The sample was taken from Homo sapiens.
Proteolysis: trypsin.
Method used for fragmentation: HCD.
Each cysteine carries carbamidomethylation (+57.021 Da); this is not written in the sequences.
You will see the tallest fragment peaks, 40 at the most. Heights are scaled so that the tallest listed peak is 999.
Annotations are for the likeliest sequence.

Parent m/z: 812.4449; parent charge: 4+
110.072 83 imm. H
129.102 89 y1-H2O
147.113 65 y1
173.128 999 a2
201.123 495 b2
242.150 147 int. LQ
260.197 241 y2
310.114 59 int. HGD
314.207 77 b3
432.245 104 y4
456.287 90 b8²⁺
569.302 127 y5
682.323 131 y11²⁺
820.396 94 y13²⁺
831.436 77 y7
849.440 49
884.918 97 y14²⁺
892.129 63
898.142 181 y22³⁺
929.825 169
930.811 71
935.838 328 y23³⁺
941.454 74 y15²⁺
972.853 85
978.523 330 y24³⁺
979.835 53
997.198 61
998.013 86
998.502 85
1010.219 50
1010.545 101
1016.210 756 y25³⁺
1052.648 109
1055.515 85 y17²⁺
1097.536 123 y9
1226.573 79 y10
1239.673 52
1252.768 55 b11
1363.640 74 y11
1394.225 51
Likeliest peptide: TVLQLSLRILDILEYIHEHEYVHGDIK
Confidence: 0.99
Precursor mass error: +1.7 ppm; Share of listed intensity explained: 82%; Precursor neutral mass: 3245.750 Da; Order not fixed by the main ion series: T1-V2, S6-R8, Y15-I16, H19-E20, Y21-V22, G24-D25